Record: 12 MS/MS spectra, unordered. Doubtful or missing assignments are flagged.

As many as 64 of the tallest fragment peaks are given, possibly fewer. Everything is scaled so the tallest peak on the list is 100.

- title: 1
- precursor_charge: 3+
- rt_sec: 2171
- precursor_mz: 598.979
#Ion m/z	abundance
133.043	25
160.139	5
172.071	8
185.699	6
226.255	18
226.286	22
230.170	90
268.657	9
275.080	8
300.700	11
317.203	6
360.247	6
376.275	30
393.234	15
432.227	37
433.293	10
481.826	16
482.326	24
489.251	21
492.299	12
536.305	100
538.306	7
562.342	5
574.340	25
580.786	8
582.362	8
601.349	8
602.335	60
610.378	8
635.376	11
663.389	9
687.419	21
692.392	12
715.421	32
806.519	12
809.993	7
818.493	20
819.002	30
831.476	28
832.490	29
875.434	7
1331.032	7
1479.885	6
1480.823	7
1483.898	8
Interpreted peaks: y1 (376.28); y2 (536.31); y2++ (268.66); y3 (635.38); y4 (692.39); b1 (317.20); b2 (432.23); b3 (489.25); b4 (602.34); b5 (715.42); a4 (574.34); a5 (687.42); int(C[Carbamidomethyl]GG) (275.08); immonium C(cam) (133.04); tag ion (230.17)
Proposed sequence: [TMT6plex]-SN[Deamidated]GLIC[Carbamidomethyl]GGNGVC[Carbamidomethyl]K[TMT6plex], probability 99%
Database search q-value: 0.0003

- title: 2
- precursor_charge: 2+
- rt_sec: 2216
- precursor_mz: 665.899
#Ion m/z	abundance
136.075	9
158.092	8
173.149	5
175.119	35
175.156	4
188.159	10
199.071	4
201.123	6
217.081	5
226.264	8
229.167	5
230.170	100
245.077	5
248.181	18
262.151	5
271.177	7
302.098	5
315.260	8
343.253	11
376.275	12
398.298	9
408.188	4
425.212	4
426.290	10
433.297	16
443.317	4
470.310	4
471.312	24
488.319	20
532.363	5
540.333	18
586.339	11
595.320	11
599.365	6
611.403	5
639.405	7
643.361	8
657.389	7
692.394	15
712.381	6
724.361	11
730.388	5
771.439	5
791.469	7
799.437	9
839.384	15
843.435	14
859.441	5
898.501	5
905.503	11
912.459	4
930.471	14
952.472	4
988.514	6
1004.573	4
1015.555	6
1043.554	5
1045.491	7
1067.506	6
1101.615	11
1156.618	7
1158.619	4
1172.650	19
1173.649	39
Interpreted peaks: y1 (376.28); y2 (433.30); y3 (532.36); y4 (692.39); y5 (791.47); y6 (905.50); y7 (1004.57); b2 (426.29); b3 (540.33); b4 (639.41); b5 (799.44); b6 (898.50); a2 (398.30); a4 (611.40); a5 (771.44); precursor-NH3++ (657.39); tag ion (230.17)
Proposed sequence: [TMT6plex]-PVNVC[Carbamidomethyl]VGK[TMT6plex], probability 99%
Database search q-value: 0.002

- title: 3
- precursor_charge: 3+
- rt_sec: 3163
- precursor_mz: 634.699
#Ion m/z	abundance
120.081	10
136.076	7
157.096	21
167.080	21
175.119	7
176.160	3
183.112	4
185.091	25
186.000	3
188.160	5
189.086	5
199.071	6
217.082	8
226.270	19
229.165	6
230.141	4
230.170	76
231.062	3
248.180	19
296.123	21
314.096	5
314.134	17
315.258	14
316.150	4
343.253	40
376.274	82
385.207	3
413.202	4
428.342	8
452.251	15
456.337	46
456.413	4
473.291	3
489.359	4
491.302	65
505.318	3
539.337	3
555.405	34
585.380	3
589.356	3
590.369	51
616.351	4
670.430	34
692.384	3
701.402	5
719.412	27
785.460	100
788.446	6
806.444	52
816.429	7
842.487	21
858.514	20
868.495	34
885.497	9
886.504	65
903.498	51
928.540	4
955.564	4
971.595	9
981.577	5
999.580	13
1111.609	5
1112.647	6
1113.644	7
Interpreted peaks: y1 (376.27); y2 (491.30); y3 (590.37); y4 (719.41); y5 (806.44); y6 (903.50); y6++ (452.25); b1 (343.25); b2 (456.34); b3 (555.41); b4 (670.43); b5 (785.46); b6 (886.50); y2-H2O (473.29); y4-H2O (701.40); b6-H2O (868.50); b7-H2O (981.58); a1 (315.26); a2 (428.34); a6 (858.51); int(PS-CO) (157.10); int(PS-H2O) (167.08); int(PS) (185.09); int(DT-CO) (189.09); int(DT-H2O) (199.07); int(DT) (217.08); int(DD) (231.06); int(PSE-H2O) (296.12); int(PSE) (314.13); int(SEV) (316.15); int(PSEV) (413.20); tag ion (230.17)
Proposed sequence: [TMT6plex]-ILVDDTLPSEVDK[TMT6plex], probability 99%
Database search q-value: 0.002

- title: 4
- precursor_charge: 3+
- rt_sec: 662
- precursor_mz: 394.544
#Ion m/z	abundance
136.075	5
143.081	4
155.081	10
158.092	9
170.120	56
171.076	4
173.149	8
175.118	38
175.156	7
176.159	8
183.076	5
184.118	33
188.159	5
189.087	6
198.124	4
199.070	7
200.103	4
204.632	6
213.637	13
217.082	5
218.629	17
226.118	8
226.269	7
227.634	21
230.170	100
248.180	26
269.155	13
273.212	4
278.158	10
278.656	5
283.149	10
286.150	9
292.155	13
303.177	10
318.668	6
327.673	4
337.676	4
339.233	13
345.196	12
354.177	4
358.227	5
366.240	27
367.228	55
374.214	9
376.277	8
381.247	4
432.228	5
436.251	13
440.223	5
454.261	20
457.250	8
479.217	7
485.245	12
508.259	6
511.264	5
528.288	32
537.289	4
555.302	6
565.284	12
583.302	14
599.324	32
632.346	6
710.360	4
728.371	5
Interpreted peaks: y1 (175.12); y2 (303.18); y3 (374.21); y4 (457.25); y5 (528.29); y6 (599.32); y7 (728.37); b1 (367.23); b1++ (184.12); b2 (454.26); b2++ (227.63); b3 (583.30); b3++ (292.16); b4++ (327.67); y1-NH3 (158.09); y2-NH3 (286.15); y5-NH3 (511.26); y7-H2O (710.36); b2-H2O (436.25); b2-H2O++ (218.63); b3-H2O++ (283.15); b4-H2O++ (318.67); a1 (339.23); a3 (555.30); int(AA) (143.08); int(AT[Dehydrated]) (155.08); int(SE-CO) (189.09); int(SE-H2O) (199.07); int(AQ) (200.10); int(SE) (217.08); int(AAT[Dehydrated]) (226.12); int(AT[Dehydrated]AQ) (354.18); tag ion (230.17)
Proposed sequence: [TMT6plex]-HSEAAT[Dehydrated]AQR, probability 90%
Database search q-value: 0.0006

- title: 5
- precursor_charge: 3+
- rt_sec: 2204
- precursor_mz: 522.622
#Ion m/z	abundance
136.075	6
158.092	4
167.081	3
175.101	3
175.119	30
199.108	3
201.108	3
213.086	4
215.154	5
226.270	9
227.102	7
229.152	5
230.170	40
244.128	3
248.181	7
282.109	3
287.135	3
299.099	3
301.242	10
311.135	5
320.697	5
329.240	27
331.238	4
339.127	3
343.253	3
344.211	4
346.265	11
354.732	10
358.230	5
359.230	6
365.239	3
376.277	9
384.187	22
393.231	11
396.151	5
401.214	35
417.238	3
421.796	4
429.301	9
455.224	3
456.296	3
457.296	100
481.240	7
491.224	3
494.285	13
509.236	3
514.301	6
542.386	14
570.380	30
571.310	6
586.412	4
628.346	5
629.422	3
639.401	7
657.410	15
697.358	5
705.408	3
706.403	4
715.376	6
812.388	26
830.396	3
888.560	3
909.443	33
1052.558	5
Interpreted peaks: y1 (175.12); y3 (401.21); y3++ (201.11); y4 (514.30); y6 (628.35); y7 (715.38); y8 (812.39); y9 (909.44); y9++ (455.22); b1 (329.24); b2 (457.30); b3 (570.38); b4 (657.41); b9 (1052.56); y1-NH3 (158.09); y2-NH3 (287.14); y3-NH3 (384.19); y7-H2O (697.36); b4-H2O (639.40); a1 (301.24); a2 (429.30); a3 (542.39); a4 (629.42); int(PE-CO) (199.11); int(PE) (227.10); int(SPD[Dehydrated]) (282.11); int(D[Dehydrated]SGG) (299.10); int(PD[Dehydrated]SG) (339.13); int(PD[Dehydrated]SGG) (396.15); int(PD[Dehydrated]SGGL) (509.24); tag ion (230.17)
Proposed sequence: [TMT6plex]-VQISPD[Dehydrated]SGGLPER, probability 65%; [TMT6plex]-VQISPDS[Dehydrated]GGLPER, probability 25%

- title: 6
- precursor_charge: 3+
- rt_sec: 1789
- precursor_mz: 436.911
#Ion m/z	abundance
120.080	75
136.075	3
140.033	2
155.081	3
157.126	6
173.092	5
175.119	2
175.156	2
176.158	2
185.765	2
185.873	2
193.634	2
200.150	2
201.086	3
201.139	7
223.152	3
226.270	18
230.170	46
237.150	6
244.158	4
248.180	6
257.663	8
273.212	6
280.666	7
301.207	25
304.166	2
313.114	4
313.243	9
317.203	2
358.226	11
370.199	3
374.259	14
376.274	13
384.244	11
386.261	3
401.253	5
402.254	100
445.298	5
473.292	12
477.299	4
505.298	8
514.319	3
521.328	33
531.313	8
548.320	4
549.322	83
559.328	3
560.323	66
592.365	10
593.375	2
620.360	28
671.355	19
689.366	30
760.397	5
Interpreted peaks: y1 (376.27); y2 (445.30); y2++ (223.15); y3 (560.32); y3++ (280.67); y4 (689.37); y5 (760.40); b1 (301.21); b2 (402.25); b3 (549.32); b4 (620.36); y4-H2O (671.36); b2-H2O (384.24); b3-H2O (531.31); a1 (273.21); a2 (374.26); a3 (521.33); a4 (592.37); int(AE-CO) (173.09); int(AE) (201.09); immonium F (120.08); tag ion (230.17)
Proposed sequence: [TMT6plex]-ATFAEDS[Dehydrated]K[TMT6plex], probability 85%; none of these, probability 15%
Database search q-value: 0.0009

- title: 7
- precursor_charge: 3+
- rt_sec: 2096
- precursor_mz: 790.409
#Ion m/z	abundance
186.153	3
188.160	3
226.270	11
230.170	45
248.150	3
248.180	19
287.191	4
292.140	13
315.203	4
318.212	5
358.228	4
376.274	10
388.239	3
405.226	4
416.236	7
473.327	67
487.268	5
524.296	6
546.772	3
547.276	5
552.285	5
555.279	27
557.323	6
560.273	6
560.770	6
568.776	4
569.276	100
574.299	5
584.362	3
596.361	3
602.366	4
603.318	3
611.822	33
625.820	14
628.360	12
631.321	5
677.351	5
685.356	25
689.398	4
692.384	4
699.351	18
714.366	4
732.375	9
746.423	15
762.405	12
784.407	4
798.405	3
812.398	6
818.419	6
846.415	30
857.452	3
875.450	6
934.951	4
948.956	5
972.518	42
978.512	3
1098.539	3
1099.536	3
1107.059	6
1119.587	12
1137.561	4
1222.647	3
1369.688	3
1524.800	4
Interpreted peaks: y1 (376.27); y2 (473.33); y3 (602.37); y4 (689.40); y5 (746.42); y7 (972.52); y8 (1119.59); y11++ (762.41); b1 (287.19); b2 (416.24); b5 (631.32); b6 (732.38); b7 (846.42); b9 (1137.56); b9++ (569.28); b10++ (625.82); b11++ (699.35); b13++ (812.40); b16++ (948.96); y3-H2O (584.36); y6-H2O (857.45); b6-H2O (714.37); b9-H2O++ (560.27); b9-NH3++ (560.77); a2 (388.24); a7 (818.42); precursor-H2O+++ (784.41); int(PH[Carbamidomethyl]) (292.14); int(PH[Carbamidomethyl]I) (405.23); tag ion (230.17)
Proposed sequence: [TMT6plex]-GEGGTTNPH[Carbamidomethyl]IFPEGSEPK[TMT6plex], probability 70%; none of these, probability 30%

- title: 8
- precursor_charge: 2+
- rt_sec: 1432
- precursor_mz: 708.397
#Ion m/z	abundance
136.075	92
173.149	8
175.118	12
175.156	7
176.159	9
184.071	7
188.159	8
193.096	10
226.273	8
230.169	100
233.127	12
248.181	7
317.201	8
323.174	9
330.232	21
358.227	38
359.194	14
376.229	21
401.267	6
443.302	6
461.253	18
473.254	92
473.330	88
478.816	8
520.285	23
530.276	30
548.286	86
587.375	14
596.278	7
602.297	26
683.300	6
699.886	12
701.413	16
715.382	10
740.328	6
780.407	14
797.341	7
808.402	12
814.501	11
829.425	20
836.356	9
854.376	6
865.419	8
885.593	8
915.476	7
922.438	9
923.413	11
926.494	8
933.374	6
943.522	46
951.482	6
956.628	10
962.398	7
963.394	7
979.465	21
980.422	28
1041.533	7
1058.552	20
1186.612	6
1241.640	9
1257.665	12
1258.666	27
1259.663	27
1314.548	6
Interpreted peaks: y2 (473.33); y3 (587.38); y4 (701.41); y5 (814.50); y7 (1058.55); b1 (358.23); b2 (473.25); b3 (602.30); b4 (715.38); b5 (829.43); y7-NH3 (1041.53); a1 (330.23); precursor-NH3++ (699.89); tag ion (230.17)
Proposed sequence: [TMT6plex]-QN[Deamidated]EINNPK[TMT6plex], probability 99%
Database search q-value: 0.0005

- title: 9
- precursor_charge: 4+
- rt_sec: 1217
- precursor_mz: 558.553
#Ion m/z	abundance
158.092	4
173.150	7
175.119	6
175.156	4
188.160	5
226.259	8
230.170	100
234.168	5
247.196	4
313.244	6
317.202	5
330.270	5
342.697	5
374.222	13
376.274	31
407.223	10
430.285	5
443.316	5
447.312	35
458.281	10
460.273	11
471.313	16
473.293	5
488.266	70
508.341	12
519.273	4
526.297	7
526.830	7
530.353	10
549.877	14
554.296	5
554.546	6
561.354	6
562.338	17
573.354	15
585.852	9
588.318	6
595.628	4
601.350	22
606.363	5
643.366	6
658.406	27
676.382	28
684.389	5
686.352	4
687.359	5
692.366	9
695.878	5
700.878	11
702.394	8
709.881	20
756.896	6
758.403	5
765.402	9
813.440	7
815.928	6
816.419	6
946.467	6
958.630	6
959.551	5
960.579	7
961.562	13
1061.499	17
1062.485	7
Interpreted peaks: y1 (376.27); y2 (447.31); y3 (562.34); y4 (676.38); y5 (813.44); y5++ (407.22); y6++ (585.85); y7++ (643.37); y8++ (700.88); y9++ (765.40); y10++ (815.93); b1 (317.20); b2 (374.22); b3 (488.27); b4 (601.35); b5 (702.39); b7 (946.47); b8 (1061.50); b9++ (709.88); b10+++ (519.27); b12+++ (595.63); y2-NH3 (430.29); y8-NH3++ (692.37); y9-NH3++ (756.90); b5-H2O (684.39); a3 (460.27); a4 (573.35); precursor-NH3++++ (554.30); int(DK[TMT6plex]) (473.29); int(DDK[TMT6plex]) (588.32); tag ion (230.17); precursor-NH3++++ iso1 (554.55)
Proposed sequence: [TMT6plex]-SGNLTEDDK[TMT6plex]HNN[Deamidated]AK[TMT6plex], probability 95%; [TMT6plex]-SGNLTEDDK[TMT6plex]HN[Deamidated]NAK[TMT6plex], probability 5%
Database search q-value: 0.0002

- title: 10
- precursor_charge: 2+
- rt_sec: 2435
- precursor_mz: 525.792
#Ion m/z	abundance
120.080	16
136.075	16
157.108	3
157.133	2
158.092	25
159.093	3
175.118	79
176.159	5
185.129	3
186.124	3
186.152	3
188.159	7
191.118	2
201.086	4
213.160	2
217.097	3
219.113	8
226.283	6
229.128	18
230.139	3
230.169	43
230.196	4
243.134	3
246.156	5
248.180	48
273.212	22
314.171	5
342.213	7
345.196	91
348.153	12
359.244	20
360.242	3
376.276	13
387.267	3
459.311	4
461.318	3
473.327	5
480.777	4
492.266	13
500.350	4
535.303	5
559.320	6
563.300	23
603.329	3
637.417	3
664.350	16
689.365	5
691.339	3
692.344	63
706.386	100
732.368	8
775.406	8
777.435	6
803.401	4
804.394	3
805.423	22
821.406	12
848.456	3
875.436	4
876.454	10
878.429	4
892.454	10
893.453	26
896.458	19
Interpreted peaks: y1 (175.12); y2 (246.16); y3 (359.24); y5 (559.32); y6 (706.39); b1 (345.20); b2 (492.27); b3 (563.30); b4 (692.34); b5 (805.42); b6 (876.45); y1-H2O (157.11); y1-NH3 (158.09); y2-NH3 (229.13); y3-NH3 (342.21); y6-NH3 (689.37); a3 (535.30); a4 (664.35); a5 (777.44); int(LA-CO) (157.13); int(LA) (185.13); int(FA-CO) (191.12); int(AE) (201.09); int(FA) (219.11); int(EL) (243.13); int(AEL) (314.17); int(FAE) (348.15); immonium F (120.08); tag ion (230.17)
Proposed sequence: [TMT6plex]-N[Deamidated]FAELAR, probability 99%
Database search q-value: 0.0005

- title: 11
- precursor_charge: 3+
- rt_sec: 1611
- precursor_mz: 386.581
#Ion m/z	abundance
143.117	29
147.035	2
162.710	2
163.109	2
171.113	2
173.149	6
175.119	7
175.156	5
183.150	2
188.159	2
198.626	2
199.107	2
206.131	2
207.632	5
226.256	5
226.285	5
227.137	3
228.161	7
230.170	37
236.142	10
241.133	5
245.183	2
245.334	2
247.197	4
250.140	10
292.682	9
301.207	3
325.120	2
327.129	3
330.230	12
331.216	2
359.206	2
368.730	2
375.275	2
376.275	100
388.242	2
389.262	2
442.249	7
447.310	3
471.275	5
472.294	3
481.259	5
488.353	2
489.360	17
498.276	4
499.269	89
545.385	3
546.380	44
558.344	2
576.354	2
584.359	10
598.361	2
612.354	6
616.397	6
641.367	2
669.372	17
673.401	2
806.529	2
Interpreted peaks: y1 (376.28); y2 (489.36); y2++ (245.18); y3 (546.38); b2 (442.25); b3 (499.27); b4 (612.35); b5 (669.37); b3-H2O (481.26); a1 (331.22); a3 (471.28); a4 (584.36); int(GL-CO) (143.12); int(GL) (171.11); tag ion (230.17)
Proposed sequence: [TMT6plex]-ET[Dehydrated]GLGLK[TMT6plex], probability 80%; [TMT6plex]-E[Dehydrated]TGLGLK[TMT6plex], probability 5%

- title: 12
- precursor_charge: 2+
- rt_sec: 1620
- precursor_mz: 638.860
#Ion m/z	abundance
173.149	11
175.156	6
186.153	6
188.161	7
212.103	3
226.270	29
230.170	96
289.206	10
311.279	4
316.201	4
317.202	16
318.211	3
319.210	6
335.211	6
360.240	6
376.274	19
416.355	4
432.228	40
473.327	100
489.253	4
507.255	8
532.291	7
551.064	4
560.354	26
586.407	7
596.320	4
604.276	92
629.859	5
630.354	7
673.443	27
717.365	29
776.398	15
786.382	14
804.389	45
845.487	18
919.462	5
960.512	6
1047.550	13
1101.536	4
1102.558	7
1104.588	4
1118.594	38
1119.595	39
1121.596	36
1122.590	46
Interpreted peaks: y1 (376.27); y2 (473.33); y3 (560.35); y4 (673.44); y6 (845.49); y7 (960.51); b1 (317.20); b2 (432.23); b3 (489.25); b4 (604.28); b5 (717.37); b6 (804.39); b6-H2O (786.38); a1 (289.21); a6 (776.40); precursor-H2O++ (629.86); precursor-NH3++ (630.35); tag ion (230.17)
Proposed sequence: [TMT6plex]-SN[Deamidated]GDLSPK[TMT6plex], probability 99%
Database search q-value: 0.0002

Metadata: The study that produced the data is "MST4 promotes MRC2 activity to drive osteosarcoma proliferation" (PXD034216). The sample under study is from Homo sapiens. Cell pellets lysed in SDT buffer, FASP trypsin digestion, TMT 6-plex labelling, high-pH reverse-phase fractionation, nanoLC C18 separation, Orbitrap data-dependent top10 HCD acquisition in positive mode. Conditions of this sample: strain: SaOS-2; material: osteosarcoma cells; tmt mix: MST4 overexpression and empty vector control, three replicates each. Digestion enzyme: trypsin. Fragment spectra were generated by HCD and measured on Orbitrap Fusion.